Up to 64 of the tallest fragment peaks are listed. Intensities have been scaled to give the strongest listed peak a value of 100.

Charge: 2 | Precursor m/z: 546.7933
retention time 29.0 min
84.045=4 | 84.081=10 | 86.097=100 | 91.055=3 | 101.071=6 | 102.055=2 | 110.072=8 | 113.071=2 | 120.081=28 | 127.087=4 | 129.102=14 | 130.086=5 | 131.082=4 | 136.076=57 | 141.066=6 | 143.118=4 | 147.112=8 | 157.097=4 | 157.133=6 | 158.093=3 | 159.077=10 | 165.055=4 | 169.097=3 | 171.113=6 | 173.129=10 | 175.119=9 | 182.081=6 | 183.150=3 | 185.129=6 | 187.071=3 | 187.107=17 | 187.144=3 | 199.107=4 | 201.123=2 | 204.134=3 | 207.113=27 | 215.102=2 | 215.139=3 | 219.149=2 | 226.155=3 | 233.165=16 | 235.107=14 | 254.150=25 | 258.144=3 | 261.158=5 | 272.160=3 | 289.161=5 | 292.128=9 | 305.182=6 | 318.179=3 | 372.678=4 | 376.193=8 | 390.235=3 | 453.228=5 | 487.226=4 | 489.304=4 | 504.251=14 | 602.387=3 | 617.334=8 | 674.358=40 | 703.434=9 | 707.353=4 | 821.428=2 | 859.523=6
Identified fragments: y1 +R = 175.119, y3 +GG = 289.161, y4 +S = 376.193, y5 +Q = 504.251, y6 +L = 617.334, y7 +G = 674.358, y8 +F = 821.428, b2 +GT = 159.077, b3 +L = 272.160, y1-NH3 = 158.093, y5-NH3 = 487.226, b2-H2O = 141.066, b3-H2O = 254.150, a2 = 131.082, internal GL-CO = 143.118, internal GL = 171.113, internal TL-CO = 187.144, internal TL = 215.139, internal LF-CO = 233.165, internal LF = 261.158, internal LFG = 318.179, imm(Q-NH3) = 84.045, imm(L/I) = 86.097, imm(Q) = 101.071, imm(F) = 120.081
Call: GTLFGLQSGGR 99%
Modified residues: none
Elemental formula: C47H77N15O15
Theoretical neutral mass: 1091.5724 Da
Order taken from the database: G1-T2

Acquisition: Digestion: trypsin. Mass spectrometer: Q Exactive.